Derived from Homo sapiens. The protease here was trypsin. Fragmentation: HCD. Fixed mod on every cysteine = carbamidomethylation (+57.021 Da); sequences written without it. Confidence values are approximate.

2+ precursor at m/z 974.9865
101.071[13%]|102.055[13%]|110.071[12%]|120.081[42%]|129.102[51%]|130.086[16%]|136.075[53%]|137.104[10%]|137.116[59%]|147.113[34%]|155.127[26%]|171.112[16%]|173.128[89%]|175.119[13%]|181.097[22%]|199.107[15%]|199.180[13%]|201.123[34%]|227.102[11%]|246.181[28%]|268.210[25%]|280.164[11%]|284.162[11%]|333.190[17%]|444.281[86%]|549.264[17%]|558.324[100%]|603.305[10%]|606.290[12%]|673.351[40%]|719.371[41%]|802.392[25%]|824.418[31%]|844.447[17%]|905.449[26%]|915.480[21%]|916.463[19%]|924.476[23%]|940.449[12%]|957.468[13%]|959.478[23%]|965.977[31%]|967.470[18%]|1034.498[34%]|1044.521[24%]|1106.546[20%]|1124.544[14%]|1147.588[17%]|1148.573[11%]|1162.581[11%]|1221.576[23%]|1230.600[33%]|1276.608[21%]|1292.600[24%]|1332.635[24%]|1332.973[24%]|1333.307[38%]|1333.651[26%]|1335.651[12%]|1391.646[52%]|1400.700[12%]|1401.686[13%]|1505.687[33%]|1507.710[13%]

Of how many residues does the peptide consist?
17 residues in total.

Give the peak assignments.
102.055 [immonium E]; 120.081 [immonium F]; 129.102 [y1-H2O+]; 130.086 [y1-NH3+]; 147.113 [y1+]; 171.112 [internal GL]; 173.128 [internal TV-CO]; 181.097 [internal PT-H2O]; 199.107 [internal PT]; 201.123 [internal TV]; 246.181 [y2+]; 333.190 [b3+]; 444.281 [y4+]; 549.264 [b5+]; 558.324 [y5+]; 606.290 [b6+]; 673.351 [y6+]; 719.371 [b7+]; 802.392 [y7+]; 905.449 [b8+]; 915.480 [y8+]; 965.977 [precursor-H2O++]; 1034.498 [b9+]; 1044.521 [y9+]; 1230.600 [y10+]; 1276.608 [b11+]; 1391.646 [b12+]; 1400.700 [y12+]; 1505.687 [b13+]

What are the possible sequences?
KGFSEGLWEIEN[+0.9840]NPTVK
Certainty: 99%
Could also be: none in contention

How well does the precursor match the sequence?
Theoretical m/z = 974.9862, thus error = +0.3 ppm.

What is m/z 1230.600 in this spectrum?
The signal at m/z 1230.600 is annotated y10+: the last 10 residues (WEIENNPTVK), charge 1+.

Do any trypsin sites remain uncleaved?
1 skipped, after K1.

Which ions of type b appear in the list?
b3, b5, b6, b7, b8, b9, b11, b12 and b13.